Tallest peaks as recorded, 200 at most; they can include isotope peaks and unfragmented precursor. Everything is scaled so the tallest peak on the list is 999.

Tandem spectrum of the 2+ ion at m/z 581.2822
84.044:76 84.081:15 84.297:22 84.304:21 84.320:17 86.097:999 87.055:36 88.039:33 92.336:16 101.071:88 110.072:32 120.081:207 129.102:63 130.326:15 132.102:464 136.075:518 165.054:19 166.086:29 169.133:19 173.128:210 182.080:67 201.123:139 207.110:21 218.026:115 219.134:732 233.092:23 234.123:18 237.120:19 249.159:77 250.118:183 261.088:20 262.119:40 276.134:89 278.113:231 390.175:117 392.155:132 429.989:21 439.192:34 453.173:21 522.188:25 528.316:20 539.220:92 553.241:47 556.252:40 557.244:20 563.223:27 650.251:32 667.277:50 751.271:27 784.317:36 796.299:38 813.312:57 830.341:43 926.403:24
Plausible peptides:
1) NYNFQYISL	99%
Elemental formula: C55H76N12O16
Calculated monoisotopic mass: 1160.5502 Da
Error: -0.3 ppm
Cleavages seen: 7 of 8
Protein: Glycerol-3-phosphate acyltransferase 4 (GPAT4, Q86UL3)
Location: 150-158
Taxon: Homo sapiens
Order taken from the database: N1-Y2
Assigned peaks: 86.097 = imm. L/I | 219.134 = y2 | 136.075 = imm. Y | 132.102 = y1 | 278.113 = b2 | 120.081 = imm. F | 250.118 = a2 | 201.123 = y2-18 | 392.155 = b3 | 390.175 = internal NFQ | 539.220 = b4 | 276.134 = internal FQ | 101.071 = imm. Q | 84.044 = imm. Q-17 | 813.312 = b6-17 | 667.277 = b5 | 553.241 = internal YNFQ | 830.341 = b6 | 262.119 = internal NF | 87.055 = a1 | 650.251 = b5-17 | 522.188 = b4-17 | 926.403 = b7-17 | 261.088 = b2-17 | 234.123 = internal NF-28

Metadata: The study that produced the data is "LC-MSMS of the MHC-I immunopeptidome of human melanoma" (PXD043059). Organism(s): Homo sapiens. Experimental condition: extract: MHC class I immunoprecipitated peptides. Protease: none. Instrument for these spectra: orbitrap.